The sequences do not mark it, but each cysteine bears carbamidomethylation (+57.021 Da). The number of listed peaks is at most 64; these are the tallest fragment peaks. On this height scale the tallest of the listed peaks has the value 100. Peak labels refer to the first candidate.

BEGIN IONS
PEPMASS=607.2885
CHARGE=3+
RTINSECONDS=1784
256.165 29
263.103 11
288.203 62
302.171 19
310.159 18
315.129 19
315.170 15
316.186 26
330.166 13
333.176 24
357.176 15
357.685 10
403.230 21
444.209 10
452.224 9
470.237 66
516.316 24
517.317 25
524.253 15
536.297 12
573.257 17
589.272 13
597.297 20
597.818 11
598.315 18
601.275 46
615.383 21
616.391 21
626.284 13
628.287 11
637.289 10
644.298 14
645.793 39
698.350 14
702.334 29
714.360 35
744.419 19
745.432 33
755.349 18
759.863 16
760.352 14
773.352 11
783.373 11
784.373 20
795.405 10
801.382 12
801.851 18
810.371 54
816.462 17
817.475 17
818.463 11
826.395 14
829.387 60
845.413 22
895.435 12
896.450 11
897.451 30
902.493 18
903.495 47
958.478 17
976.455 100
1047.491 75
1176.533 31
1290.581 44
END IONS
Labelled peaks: int FD 263.103 | b3 302.171 | int NEA 315.129 | y3-H2O 315.170 | int LTD 330.166 | y3 333.176 | int INE 357.176 | y6++ 357.685 | int TDIN 444.209 | y4-H2O 452.224 | y4 470.237 | y9++ 524.253 | y5 601.275 | y11++ 645.793 | y12++ 702.334 | y6 714.360 | b7-H2O 755.349 | y14-NH3++ 801.851 | y14++ 810.371 | b8-H2O 826.395 | y7 829.387 | y8 976.455 | y9 1047.491 | y10 1176.533 | y11 1290.581
Suggested sequence: SLTDINEAFDLMHEGK 0.99
Molecular formula: C78H122N20O28S | Monoisotopic mass: 1818.8458 Da | Intensity explained: 51% | Bonds covered: 12 of 15 | Source protein: S-(hydroxymethyl)glutathione dehydrogenase (MXAN_7094, Q1CWL6) | Protein positions: 346-361 | Organism: Myxococcus xanthus | Neutral mass: 1818.844 Da | Order not shown by the fragments: S1-L2, E14-K16

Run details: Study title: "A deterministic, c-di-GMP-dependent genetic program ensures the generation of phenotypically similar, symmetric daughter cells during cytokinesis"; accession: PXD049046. Derived from Myxococcus xanthus. Recorded for this sample: material: cells; treatment: biotin 100 µM and cephalexin 35 µg/ml; time: 4 h; medium: 1% CTT liquid medium; extract: streptavidin enrichment of biotinylated proteins, on-bead tryptic digest. Peptides were produced with trypsin as the protease. MS2 spectra: HCD, acquired on Orbitrap Exploris 480.